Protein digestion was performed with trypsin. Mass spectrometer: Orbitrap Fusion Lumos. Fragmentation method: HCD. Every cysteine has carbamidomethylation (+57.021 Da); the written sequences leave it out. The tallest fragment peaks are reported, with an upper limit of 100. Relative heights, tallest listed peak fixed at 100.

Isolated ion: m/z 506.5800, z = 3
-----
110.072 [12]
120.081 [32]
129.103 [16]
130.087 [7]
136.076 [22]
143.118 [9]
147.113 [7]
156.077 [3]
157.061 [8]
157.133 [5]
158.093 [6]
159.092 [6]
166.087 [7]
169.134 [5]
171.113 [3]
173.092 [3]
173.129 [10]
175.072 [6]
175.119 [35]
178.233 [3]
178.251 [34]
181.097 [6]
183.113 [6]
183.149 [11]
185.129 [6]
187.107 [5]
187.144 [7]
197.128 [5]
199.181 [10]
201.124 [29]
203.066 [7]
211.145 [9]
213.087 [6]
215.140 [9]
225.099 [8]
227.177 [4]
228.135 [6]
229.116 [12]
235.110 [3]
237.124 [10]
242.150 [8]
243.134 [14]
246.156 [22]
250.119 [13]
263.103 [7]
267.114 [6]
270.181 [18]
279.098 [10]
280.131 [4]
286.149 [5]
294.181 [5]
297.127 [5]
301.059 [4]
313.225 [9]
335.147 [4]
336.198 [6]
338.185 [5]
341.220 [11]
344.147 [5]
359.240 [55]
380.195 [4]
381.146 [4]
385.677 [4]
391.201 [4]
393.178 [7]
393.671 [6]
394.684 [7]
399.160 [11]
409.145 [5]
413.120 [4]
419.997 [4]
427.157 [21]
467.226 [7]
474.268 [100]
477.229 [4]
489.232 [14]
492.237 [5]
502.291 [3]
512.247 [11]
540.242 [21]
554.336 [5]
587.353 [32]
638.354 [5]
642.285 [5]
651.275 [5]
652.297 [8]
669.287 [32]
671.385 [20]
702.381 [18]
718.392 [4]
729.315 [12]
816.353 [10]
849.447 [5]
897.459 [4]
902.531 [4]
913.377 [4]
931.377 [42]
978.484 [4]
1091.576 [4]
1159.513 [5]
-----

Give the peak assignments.
y1 +R 175.119; y2 +A 246.156; y3 +L 359.240; y4 +D 474.268; y5 +L 587.353; y5^2+ 294.181; y6 +D 702.381; y7 +F 849.447; y8 +E 978.484; y9 +L 1091.576; b2 +SD 203.066; b4 +SH 427.157; b5 +L 540.242; b6 +E 669.287; b6^2+ 335.147; b7 +F 816.353; b8 +D 931.377; y1-NH3 158.093; b4-H2O 409.145; b6-H2O 651.275; b8-H2O 913.377; a2 175.072; a4 399.160; a5 512.247; internal LA-CO 157.133; internal LA 185.129; internal DL-CO 201.124; internal LE-CO 215.140; internal SH 225.099; internal DL 229.116; internal FD-CO 235.110; internal LE 243.134; internal FD 263.103; internal SHL 338.185; internal DLD 344.147; internal HLE 380.195; internal SHLE 467.226; immonium H 110.072; immonium F 120.081

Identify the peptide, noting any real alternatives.
SDSHLEFDLDLAR
Match probability: 0.99
Other candidates: none

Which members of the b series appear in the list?
b2, b4, b5, b6, b7 and b8.

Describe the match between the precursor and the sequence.
Calculated m/z: 506.5792; error: +1.6 ppm.

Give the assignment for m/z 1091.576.
The peak at m/z 1091.576 is assigned to y9, which represents the last 9 residues (LEFDLDLAR), charge 1+.